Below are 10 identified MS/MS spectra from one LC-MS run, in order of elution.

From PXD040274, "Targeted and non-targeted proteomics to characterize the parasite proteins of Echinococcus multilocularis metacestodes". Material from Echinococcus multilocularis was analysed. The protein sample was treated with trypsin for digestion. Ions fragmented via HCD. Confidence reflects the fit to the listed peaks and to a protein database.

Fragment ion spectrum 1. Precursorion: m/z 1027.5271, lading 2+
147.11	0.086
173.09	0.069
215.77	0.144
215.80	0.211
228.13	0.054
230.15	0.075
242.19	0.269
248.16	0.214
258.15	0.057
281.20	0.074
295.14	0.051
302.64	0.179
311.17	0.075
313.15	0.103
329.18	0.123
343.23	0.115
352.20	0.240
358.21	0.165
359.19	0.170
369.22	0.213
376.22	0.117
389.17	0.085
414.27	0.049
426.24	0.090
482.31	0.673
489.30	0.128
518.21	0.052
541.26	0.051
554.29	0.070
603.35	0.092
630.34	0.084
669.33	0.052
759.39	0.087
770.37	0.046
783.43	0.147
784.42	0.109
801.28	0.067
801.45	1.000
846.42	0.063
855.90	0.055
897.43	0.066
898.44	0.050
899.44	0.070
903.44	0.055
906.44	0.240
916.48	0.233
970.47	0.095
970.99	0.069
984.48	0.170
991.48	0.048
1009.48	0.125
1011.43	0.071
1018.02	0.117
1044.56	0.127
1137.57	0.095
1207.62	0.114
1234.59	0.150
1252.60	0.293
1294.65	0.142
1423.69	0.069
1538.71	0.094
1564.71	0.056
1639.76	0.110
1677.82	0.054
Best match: LKTATDESYKDPTNLQTK via the M+1 peak 99%
PTMs: none
Share of listed intensity explained: 70%
Stretches of unproven order: P12-T13
Fragment matches: {"y1": 147.11, "TA internal": 173.09, "NL internal": 228.13, "y2-H2O": 230.15, "b2": 242.19, "y2": 248.16, "PTN-H2O internal": 295.14, "PTN internal": 313.15, "TNL internal": 329.18, "b3": 343.23, "y3-H2O": 358.21, "y3-NH3": 359.19, "y3": 376.22, "TATD internal": 389.17, "b4": 414.27, "y4": 489.30, "PTNLQ internal": 554.29, "y5": 603.35, "b6": 630.34, "b7": 759.39, "y7-H2O": 783.43, "y7-NH3": 784.42, "y7": 801.45, "b8": 846.42, "y15++": 855.90, "y16-H2O++": 897.43, "y8-H2O": 898.44, "y8-NH3": 899.44, "b16++": 903.44, "y16++": 906.44, "y8": 916.48, "y17++": 970.47, "b9-H2O": 991.48, "b9": 1009.48, "precursor-H2O++": 1018.02, "y9": 1044.56, "b10": 1137.57, "y10": 1207.62, "b11-H2O": 1234.59, "b11": 1252.60, "y11": 1294.65, "y12": 1423.69, "y13": 1538.71, "b14": 1564.71, "y14": 1639.76, "b15": 1677.82}

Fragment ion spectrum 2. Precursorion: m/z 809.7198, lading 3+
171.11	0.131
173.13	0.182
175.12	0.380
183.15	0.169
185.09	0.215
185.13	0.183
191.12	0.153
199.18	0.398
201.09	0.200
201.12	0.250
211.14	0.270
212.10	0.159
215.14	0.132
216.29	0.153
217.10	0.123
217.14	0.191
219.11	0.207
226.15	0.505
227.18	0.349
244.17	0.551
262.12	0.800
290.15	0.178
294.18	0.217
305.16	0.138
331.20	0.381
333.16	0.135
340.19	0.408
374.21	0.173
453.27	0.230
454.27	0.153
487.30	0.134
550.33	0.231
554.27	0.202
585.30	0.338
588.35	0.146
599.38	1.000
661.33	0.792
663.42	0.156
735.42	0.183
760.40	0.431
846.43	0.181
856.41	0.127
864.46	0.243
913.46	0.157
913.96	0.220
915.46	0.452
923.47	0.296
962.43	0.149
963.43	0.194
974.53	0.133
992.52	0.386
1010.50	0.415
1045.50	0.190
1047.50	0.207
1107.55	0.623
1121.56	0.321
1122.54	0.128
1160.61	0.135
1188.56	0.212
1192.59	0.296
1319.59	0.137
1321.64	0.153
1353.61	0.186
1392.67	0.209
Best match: GGFAGEDTPKIDMPSYVGC(+57.02)ISPK via the M+1 peak 99%
PTMs: carbamidomethylation on C19
Share of listed intensity explained: 39%
Stretches of unproven order: G1-F3, G5-T8, P9-I11, G18-I20, P22-K23
Fragment matches: {"y2-H2O": 226.15, "y2": 244.17, "b3": 262.12, "a4": 305.16, "y3": 331.20, "b4": 333.16, "PKID internal": 454.27, "y10++": 554.27, "PKIDM internal": 585.30, "y6": 661.33, "y7": 760.40, "y15++": 846.43, "y8": 923.47, "y9": 1010.50, "y19++": 1047.50, "y10": 1107.55, "b12": 1188.56, "b13": 1319.59, "y12": 1353.61}

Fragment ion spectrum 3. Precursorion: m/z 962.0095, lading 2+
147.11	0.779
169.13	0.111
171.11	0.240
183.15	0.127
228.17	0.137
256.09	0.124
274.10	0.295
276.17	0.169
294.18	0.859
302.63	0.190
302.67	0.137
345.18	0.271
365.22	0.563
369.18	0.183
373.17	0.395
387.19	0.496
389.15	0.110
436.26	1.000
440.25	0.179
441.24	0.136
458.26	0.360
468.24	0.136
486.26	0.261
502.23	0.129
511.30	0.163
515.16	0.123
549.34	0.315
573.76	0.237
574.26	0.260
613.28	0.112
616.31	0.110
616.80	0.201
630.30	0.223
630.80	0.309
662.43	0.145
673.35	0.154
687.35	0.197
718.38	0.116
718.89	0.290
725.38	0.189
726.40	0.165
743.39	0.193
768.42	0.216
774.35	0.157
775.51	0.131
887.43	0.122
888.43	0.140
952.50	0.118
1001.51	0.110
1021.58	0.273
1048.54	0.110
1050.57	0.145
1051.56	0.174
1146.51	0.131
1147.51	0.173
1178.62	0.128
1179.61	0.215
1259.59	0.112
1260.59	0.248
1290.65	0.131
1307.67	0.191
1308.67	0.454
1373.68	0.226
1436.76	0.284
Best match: IGTDVKEQC(+57.02)DLLIAAFK via the M+2 peak 99%
PTMs: carbamidomethylation on C9
Share of listed intensity explained: 72%
Stretches of unproven order: I1-G2, T3-D4, C9-D10
Fragment matches: {"y1": 147.11, "b2": 171.11, "VK internal": 228.17, "GTD-H2O internal": 256.09, "GTD internal": 274.10, "y2-H2O": 276.17, "y2": 294.18, "y3": 365.22, "b4-H2O": 369.18, "GTDV internal": 373.17, "b4": 387.19, "C(+57.02)DL internal": 389.15, "y4": 436.26, "a5": 458.26, "b5-H2O": 468.24, "b5": 486.26, "C(+57.02)DLL internal": 502.23, "y5": 549.34, "b10++": 573.76, "b10++ isotope": 574.26, "b11++": 630.30, "b11++ isotope": 630.80, "y6": 662.43, "y12++": 718.38, "y12++ isotope": 718.89, "b7-H2O": 725.38, "b7": 743.39, "y7": 775.51, "precursor-NH3++": 952.50, "y9": 1050.57, "b10": 1146.51, "b10 isotope": 1147.51, "y10": 1178.62, "y10 isotope": 1179.61, "b11": 1259.59, "b11 isotope": 1260.59, "y11-NH3": 1290.65, "y11": 1307.67, "y11 isotope": 1308.67}

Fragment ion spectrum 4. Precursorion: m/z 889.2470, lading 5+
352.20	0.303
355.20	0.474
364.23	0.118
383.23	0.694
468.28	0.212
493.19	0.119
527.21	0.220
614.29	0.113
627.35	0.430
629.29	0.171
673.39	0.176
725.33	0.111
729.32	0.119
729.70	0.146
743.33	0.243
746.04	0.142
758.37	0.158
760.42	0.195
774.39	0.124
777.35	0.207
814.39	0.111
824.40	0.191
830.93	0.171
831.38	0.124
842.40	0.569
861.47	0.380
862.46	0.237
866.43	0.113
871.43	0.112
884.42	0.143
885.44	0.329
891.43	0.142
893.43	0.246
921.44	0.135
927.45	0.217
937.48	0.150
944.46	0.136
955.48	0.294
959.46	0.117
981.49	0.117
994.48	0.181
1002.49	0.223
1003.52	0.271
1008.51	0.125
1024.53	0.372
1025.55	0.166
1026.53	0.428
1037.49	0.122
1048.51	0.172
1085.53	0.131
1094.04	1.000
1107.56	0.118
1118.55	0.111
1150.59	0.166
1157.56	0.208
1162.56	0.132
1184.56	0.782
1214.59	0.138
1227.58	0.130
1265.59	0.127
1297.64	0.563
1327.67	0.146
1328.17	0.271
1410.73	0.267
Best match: LHTFDEVLAMGKEDAQPEKLPQADDLHLIC(+57.02)YTSGTTGLPK via the M+3 peak 99%
PTMs: carbamidomethylation on C30
Share of listed intensity explained: 64%
Stretches of unproven order: L1-T3, F4-D5, K12-Q16, P17-K19, P21-Q22, A23-D25, G34-K40
Fragment matches: {"b3": 352.20, "PEK internal": 355.20, "LHL internal": 364.23, "PEKL internal": 468.28, "TFDE internal": 493.19, "PQADD internal": 527.21, "b5": 614.29, "y7": 673.39, "b6-H2O": 725.33, "y20+++": 729.70, "b6": 743.33, "y8": 760.42, "y14++": 774.39, "b7-H2O": 824.40, "y15++": 830.93, "b7": 842.40, "y9": 861.47, "b16-H2O++": 884.42, "b16++": 893.43, "b8-H2O": 937.48, "b8": 955.48, "y18++": 981.49, "b9-H2O": 1008.51, "y10": 1024.53, "b9": 1026.53, "y20-NH3++": 1085.53, "y20++": 1094.04, "b20-NH3++": 1118.55, "y21++": 1150.59, "b10": 1157.56, "y11": 1184.56, "b11": 1214.59, "y12": 1297.64, "y24++": 1327.67, "y24++ isotope": 1328.17, "y13": 1410.73}

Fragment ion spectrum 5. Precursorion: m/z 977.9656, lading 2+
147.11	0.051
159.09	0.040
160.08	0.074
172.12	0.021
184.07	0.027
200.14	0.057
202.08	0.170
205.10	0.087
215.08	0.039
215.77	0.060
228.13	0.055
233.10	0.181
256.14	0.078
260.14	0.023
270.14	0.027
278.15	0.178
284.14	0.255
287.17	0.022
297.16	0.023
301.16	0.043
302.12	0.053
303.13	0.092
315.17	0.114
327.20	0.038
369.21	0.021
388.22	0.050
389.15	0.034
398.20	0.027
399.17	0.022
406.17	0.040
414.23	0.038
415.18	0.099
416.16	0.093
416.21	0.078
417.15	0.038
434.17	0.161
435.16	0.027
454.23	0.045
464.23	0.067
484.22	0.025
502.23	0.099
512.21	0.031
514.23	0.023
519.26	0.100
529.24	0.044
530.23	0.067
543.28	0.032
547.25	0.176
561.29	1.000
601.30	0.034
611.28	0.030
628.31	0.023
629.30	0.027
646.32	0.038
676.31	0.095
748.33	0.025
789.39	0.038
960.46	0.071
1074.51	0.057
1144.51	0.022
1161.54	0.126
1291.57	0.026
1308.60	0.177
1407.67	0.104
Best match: MTSNIVFSNGNLDPWMK via the M+1 peak 99%
PTMs: none
Share of listed intensity explained: 85%
Stretches of unproven order: M1-T2, S3-N4, G10-N11
Fragment matches: {"y1": 147.11, "immonium W": 159.09, "SN-H2O internal": 184.07, "NI-CO internal": 200.14, "SN internal": 202.08, "a2": 205.10, "b2-H2O": 215.08, "NI internal": 228.13, "b2": 233.10, "PW-CO internal": 256.14, "y2-H2O": 260.14, "y2": 278.15, "PW internal": 284.14, "SNI-H2O internal": 297.16, "b3-H2O": 302.12, "TSN internal": 303.13, "SNI internal": 315.17, "NIV internal": 327.20, "DPW internal": 399.17, "a4": 406.17, "SNIV internal": 414.23, "PWM internal": 415.18, "b4-H2O": 416.16, "TSNI internal": 416.21, "b4": 434.17, "y3": 464.23, "a5": 519.26, "b5-H2O": 529.24, "b5-NH3": 530.23, "y4-H2O": 543.28, "b5": 547.25, "y4": 561.29, "b6-H2O": 628.31, "b6-NH3": 629.30, "b6": 646.32, "y5": 676.31, "y6": 789.39, "y8": 960.46, "y9": 1074.51, "y10-NH3": 1144.51, "y10": 1161.54, "y11-NH3": 1291.57, "y11": 1308.60, "y12": 1407.67}

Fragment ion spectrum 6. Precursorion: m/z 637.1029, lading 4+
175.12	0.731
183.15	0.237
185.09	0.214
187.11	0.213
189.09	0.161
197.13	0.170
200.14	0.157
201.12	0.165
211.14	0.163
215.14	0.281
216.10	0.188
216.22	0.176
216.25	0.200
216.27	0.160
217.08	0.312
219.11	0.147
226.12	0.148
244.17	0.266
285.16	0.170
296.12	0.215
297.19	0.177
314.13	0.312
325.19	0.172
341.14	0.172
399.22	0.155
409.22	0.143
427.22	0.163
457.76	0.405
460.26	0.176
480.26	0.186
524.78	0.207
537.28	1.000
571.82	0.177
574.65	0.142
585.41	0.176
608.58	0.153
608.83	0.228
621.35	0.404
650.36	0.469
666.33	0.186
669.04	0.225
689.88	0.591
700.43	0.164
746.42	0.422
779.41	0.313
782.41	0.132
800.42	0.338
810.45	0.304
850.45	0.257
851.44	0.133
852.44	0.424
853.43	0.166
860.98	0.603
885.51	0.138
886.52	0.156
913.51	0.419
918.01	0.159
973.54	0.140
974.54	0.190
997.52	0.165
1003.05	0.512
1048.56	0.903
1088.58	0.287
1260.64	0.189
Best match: IPSEIGNLTQLHVLDLAGNRLDR via the M+1 peak 99%
PTMs: none
Share of listed intensity explained: 40%
Stretches of unproven order: S3-E4, N7-L8, L14-D15, L16-D22
Fragment matches: {"y1": 175.12, "a2": 183.15, "b2": 211.14, "IGN internal": 285.16, "PSE-H2O internal": 296.12, "PSE internal": 314.13, "a4": 399.22, "b4": 427.22, "y8++": 457.76, "y12+++": 460.26, "TQLH internal": 480.26, "y10++": 571.82, "y22++++": 608.58, "y22++++ isotope": 608.83, "y11++": 621.35, "y18+++": 669.04, "y12++": 689.88, "y13++": 746.42, "y14++": 810.45, "y15++": 860.98, "y17++": 974.54, "y18++": 1003.05}

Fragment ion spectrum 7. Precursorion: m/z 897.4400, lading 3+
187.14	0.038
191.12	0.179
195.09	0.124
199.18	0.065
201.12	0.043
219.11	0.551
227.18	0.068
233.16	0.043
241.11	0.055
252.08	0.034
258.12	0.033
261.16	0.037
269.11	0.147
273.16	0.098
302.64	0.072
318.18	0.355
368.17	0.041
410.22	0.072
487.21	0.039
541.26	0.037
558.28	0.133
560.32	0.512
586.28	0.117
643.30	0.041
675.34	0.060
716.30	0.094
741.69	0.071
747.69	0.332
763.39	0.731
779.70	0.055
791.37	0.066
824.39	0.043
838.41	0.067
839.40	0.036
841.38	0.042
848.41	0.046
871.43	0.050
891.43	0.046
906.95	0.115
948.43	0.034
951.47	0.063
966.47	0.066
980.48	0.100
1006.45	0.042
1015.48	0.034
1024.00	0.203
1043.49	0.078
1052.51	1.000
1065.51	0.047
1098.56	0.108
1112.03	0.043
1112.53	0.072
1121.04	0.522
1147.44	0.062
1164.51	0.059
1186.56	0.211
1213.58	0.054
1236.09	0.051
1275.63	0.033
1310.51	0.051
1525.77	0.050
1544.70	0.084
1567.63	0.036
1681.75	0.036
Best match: FAVMHGSFATDGVRDFLYDLSQGR via the M+1 peak 90%
PTMs: none
Share of listed intensity explained: 77%
Stretches of unproven order: F1-A2, T10-D11, G12-R14, F16-L17, L20-R24
Fragment matches: {"a2": 191.12, "HG internal": 195.09, "LS internal": 201.12, "b2": 219.11, "FL-CO internal": 233.16, "MH-CO internal": 241.11, "FL internal": 261.16, "MH internal": 269.11, "b3": 318.18, "VMH internal": 368.17, "a5": 558.28, "y5": 560.32, "b5": 586.28, "b6": 643.30, "y6": 675.34, "y13++": 763.39, "y21+++": 791.37, "y7": 838.41, "y15++": 871.43, "precursor-NH3+++": 891.43, "y16++": 906.95, "b9": 948.43, "y17++": 980.48, "y18-NH3++": 1015.48, "y18++": 1024.00, "y19-H2O++": 1043.49, "y19++": 1052.51, "y9": 1098.56, "y20-H2O++": 1112.03, "y20-NH3++": 1112.53, "y20++": 1121.04, "b11": 1164.51, "y21++": 1186.56, "y10": 1213.58, "y22++": 1236.09, "y13": 1525.77}

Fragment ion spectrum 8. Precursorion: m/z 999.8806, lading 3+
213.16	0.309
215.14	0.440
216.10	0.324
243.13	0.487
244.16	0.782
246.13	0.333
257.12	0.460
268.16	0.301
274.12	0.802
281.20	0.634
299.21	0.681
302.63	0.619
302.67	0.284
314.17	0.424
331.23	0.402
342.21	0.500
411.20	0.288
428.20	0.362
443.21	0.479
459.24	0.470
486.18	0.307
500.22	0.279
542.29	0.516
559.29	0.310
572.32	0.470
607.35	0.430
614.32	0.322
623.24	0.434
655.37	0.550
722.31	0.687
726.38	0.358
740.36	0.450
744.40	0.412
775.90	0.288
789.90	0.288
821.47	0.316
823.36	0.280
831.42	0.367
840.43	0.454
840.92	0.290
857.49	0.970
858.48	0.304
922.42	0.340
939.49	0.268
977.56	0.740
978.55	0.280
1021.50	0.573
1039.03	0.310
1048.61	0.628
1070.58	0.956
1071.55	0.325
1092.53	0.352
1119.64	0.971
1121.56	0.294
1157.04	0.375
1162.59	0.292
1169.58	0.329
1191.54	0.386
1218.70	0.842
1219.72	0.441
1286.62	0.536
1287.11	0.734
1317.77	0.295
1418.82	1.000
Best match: GKIC(+57.02)LTALPSGEDHVTVVAAGVTLFEALK via the M+1 peak 99%
PTMs: carbamidomethylation on C4
Share of listed intensity explained: 54%
Stretches of unproven order: G1-I3, T6-A7, P9-E12, D13-H14, T23-L24, F25-E26, A27-K29
Fragment matches: {"LT internal": 215.14, "IC(+57.02)-CO internal": 246.13, "IC(+57.02) internal": 274.12, "b3-H2O": 281.20, "b3": 299.21, "EAL internal": 314.17, "y3": 331.23, "b4": 459.24, "PSGED internal": 486.18, "b5": 572.32, "y5": 607.35, "b12++": 614.32, "PSGEDH internal": 623.24, "b6-H2O": 655.37, "b14++": 740.36, "b7": 744.40, "b15++": 789.90, "y7": 821.47, "b16-H2O++": 831.42, "b16++": 840.43, "b8": 857.49, "b18++": 939.49, "y9": 977.56, "b21++": 1039.03, "y10": 1048.61, "y21++": 1070.58, "y11": 1119.64, "y12": 1218.70, "y13": 1317.77, "y14": 1418.82}

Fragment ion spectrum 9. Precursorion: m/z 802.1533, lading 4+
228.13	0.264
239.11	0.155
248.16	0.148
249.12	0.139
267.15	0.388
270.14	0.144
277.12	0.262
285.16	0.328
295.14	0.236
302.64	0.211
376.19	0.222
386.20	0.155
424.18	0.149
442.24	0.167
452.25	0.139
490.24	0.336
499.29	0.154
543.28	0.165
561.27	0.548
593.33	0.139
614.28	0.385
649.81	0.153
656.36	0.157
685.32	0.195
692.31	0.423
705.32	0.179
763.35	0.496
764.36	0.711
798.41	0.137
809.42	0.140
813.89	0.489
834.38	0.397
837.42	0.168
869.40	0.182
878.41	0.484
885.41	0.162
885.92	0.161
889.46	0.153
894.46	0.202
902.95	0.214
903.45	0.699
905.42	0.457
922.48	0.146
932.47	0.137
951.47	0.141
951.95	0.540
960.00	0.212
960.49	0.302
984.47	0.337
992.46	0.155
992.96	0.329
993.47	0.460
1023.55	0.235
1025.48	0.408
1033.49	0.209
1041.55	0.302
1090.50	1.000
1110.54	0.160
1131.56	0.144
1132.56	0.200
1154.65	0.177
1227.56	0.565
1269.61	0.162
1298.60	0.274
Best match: LNGLTPSSTLGIFFEVTQAHGQAAAMANSGGR via the M+2 peak 99%
PTMs: none
Share of listed intensity explained: 64%
Stretches of unproven order: L1-N2, L4-T5, P6-L10, T17-Q18, S29-R32
Fragment matches: {"b2": 228.13, "FE-CO internal": 249.12, "b3-H2O": 267.15, "FE internal": 277.12, "b3": 285.16, "FF internal": 295.14, "y4": 376.19, "NGLT internal": 386.20, "y5": 490.24, "b5": 499.29, "PSSTLG internal": 543.28, "y6": 561.27, "y13++": 614.28, "y14++": 649.81, "y7": 692.31, "y15-NH3++": 705.32, "y8": 763.35, "y16++": 764.36, "y17++": 813.89, "y9": 834.38, "y18-H2O++": 869.40, "y18++": 878.41, "y10": 905.42, "y19++": 951.95, "b11-H2O": 1023.55, "y20++": 1025.48, "y11": 1033.49, "b11": 1041.55, "y12": 1090.50, "y22++": 1110.54, "b12": 1154.65, "y13": 1227.56, "y14": 1298.60}

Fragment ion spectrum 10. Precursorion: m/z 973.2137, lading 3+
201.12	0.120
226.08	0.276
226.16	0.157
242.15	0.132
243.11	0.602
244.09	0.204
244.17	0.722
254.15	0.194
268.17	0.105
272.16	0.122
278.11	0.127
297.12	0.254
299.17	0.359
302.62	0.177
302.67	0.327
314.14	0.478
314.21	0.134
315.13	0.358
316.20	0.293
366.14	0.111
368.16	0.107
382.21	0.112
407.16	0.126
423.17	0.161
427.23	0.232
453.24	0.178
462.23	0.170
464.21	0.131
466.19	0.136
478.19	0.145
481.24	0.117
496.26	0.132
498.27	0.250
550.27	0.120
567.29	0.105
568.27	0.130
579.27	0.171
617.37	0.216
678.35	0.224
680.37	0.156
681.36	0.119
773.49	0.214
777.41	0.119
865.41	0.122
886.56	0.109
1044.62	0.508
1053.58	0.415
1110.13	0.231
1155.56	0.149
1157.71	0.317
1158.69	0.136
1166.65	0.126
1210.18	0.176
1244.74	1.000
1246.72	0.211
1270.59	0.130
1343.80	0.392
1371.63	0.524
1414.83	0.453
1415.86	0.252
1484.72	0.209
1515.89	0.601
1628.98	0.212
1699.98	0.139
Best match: LANQASLLYNEALTAVSLASLRPYLPK via the M+1 peak 99%
PTMs: none
Share of listed intensity explained: 68%
Stretches of unproven order: L1-N3, Y9-E11, A19-S20, L21-R22, P23-L25, P26-K27
Fragment matches: {"SL internal": 201.12, "NE-H2O internal": 226.08, "y2-H2O": 226.16, "NQ internal": 243.11, "NE internal": 244.09, "y2": 244.17, "ASL-H2O internal": 254.15, "ASL internal": 272.16, "YN internal": 278.11, "NEA-H2O internal": 297.12, "b3": 299.17, "ANQ internal": 314.14, "SLL internal": 314.21, "NEA internal": 315.13, "YNE internal": 407.16, "b4": 427.23, "YNEA internal": 478.19, "b5-NH3": 481.24, "b5": 498.27, "b6-H2O": 567.29, "b6-NH3": 568.27, "y5": 617.37, "b7-H2O": 680.37, "b7-NH3": 681.36, "y7": 886.56, "y9": 1044.62, "y19++": 1053.58, "y20++": 1110.13, "y10": 1157.71, "y21++": 1166.65, "y22++": 1210.18, "y11": 1244.74, "y12": 1343.80, "y13": 1414.83, "y14": 1515.89, "y15": 1628.98, "y16": 1699.98}